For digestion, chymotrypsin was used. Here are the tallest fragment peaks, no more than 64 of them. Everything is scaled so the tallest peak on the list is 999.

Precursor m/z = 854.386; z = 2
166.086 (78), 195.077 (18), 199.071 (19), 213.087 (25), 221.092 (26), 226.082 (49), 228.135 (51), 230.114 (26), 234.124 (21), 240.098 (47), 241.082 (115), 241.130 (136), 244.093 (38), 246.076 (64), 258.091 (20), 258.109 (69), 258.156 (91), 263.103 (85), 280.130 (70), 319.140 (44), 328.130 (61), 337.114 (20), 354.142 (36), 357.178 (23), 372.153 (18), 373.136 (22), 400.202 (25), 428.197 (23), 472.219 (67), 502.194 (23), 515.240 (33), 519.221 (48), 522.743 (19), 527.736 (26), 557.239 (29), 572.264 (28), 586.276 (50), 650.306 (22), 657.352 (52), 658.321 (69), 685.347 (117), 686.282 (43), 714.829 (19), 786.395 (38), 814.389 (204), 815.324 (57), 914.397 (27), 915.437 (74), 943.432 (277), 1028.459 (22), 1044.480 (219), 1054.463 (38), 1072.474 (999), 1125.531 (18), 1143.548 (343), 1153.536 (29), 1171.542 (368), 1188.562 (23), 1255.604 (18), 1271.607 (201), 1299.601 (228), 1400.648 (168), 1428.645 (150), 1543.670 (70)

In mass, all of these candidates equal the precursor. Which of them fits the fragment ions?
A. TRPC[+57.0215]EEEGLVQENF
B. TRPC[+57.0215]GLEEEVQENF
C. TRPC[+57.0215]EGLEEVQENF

B.

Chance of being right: 99%
Peak identities:
b9	1072.474
b10	1171.542
a10	1143.548
b8	943.432
b11	1299.601
a9	1044.480
b7	814.389
a11	1271.607
a12	1400.648
b12	1428.645
b2-NH3	241.130
b6	685.347
b2	258.156
y2-NH3	263.103
y1	166.086
a8	915.437
y2	280.130
QE internal	258.109
b8²⁺	472.219
a6	657.352
VQ internal	228.135
b10²⁺	586.276
EN-H2O internal	226.082
y4-H2O	519.221
QE-H2O internal	240.098
PC[+57.0215]GLEE internal	686.282
EN internal	244.093
b9-H2O	1054.463
a7	786.395
QEN-H2O internal	354.142
b4	515.240
PC[+57.0215]GLE internal	557.239
b10-H2O	1153.536
b5	572.264
b9-H2O²⁺	527.736
QE-CO internal	230.114
PC[+57.0215]GL internal	428.197
EVQ internal	357.178
b11²⁺	650.306
PC[+57.0215] internal	258.091
b12²⁺	714.829
QEN internal	372.153